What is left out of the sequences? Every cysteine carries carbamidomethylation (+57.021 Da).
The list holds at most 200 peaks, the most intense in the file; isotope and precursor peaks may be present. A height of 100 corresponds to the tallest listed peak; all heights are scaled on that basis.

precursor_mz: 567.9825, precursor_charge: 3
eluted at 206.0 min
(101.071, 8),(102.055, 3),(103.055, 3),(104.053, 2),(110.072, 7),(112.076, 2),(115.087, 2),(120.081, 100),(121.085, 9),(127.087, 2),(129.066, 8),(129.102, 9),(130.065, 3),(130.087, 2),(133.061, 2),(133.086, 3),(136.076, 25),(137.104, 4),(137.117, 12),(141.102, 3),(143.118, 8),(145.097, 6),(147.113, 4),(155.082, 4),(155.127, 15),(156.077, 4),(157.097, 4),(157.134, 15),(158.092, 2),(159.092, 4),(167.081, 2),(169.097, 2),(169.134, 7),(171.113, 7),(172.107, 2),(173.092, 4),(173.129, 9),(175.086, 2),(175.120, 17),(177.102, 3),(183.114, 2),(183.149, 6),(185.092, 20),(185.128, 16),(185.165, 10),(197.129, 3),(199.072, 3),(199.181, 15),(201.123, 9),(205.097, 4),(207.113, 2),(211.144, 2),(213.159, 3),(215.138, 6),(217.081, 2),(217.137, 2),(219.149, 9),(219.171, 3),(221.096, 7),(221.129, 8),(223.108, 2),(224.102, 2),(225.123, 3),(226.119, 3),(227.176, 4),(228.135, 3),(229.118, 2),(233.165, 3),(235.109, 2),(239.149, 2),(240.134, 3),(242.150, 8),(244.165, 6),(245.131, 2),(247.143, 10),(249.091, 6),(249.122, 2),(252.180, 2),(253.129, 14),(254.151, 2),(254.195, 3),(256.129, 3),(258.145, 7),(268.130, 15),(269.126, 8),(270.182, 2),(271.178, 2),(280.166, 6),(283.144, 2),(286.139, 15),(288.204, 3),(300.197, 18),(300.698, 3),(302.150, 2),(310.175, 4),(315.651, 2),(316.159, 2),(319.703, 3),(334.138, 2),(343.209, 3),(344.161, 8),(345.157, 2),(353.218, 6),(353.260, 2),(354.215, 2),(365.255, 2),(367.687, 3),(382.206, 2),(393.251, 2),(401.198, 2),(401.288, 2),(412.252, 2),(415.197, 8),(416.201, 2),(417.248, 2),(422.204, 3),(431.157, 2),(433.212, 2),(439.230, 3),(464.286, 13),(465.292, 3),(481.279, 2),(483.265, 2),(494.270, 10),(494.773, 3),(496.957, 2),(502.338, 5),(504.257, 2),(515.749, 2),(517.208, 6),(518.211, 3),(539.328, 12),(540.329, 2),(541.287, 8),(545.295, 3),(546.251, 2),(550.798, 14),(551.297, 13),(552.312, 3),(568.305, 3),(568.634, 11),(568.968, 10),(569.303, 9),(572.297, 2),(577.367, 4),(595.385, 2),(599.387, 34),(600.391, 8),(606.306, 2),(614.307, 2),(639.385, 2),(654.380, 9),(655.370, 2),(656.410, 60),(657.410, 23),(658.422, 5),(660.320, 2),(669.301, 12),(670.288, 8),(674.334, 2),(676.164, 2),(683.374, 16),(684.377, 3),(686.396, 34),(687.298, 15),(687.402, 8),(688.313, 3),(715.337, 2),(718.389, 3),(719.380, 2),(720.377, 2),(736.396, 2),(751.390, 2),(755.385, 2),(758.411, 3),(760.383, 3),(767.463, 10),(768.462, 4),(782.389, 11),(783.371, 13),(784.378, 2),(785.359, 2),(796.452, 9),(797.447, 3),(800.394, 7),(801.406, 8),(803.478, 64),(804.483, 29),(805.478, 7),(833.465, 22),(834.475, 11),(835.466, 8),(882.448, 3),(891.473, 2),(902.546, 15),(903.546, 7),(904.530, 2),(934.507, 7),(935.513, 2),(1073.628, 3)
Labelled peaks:
- immonium M, 104.053
- immonium F, 120.081
- immonium F isotope, 121.085
- y1-NH3+, 158.092
- y1+, 175.120
- b2-CH4SO+, 185.092
- a2+, 221.096
- b2+, 249.091
- int. TPG, 256.129
- int. PGN, 269.126
- int. GIV, 270.182
- y2-NH3+, 271.178
- y2+, 288.204
- y5++, 300.197
- y5++ isotope, 300.698
- int. FGP, 302.150
- y6-H2O++, 319.703
- int. PGNL, 382.206
- y3+, 401.288
- int. GIVF, 417.248
- int. PGNLG, 439.230
- y4+, 502.338
- b5+, 517.208
- b5+ isotope, 518.211
- int. PGNLGI, 552.312
- y5+, 599.387
- y5+ isotope, 600.391
- y6-NH3+, 639.385
- y6+, 656.410
- y6+ isotope, 657.410
- b7-H2O+, 669.301
- b7-NH3+, 670.288
- b8-CH4SO+, 736.396
- b8-H2O+, 782.389
- b8-NH3+, 783.371
- b8-NH3+ isotope, 784.378
- b8+, 800.394
- y7+, 803.478
- y7+ isotope, 804.483
- b9-CH4SO+, 835.466
- b9-NH3+, 882.448
- y8+, 902.546
- y8+ isotope, 903.546
Hits: {"M(ox)TPGNLGIVFGPTLLR": "99%"}
Modifications: oxidation on M1; Elemental formula: C77H128N20O21S; Monoisotopic mass: 1700.9284 Da; Precursor mass error: -1.6 ppm; Backbone bonds with an ion: 10 of 15; Organism: Homo sapiens; Measured neutral mass: 1700.926 Da; Order not fixed by the main ion series: M1-T2, P3-N5, L6-I8

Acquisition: Source organism: Homo sapiens. Sample details: material: formalin-fixed paraffin-embedded tumor tissue; clinical group: diffuse large B-cell lymphoma; mixed: patient tumor and super-SILAC cell line standard; extract: tryptic peptides, strong anion exchange fractionation. The peptides result from digestion with trypsin. Fragmentation technique: HCD.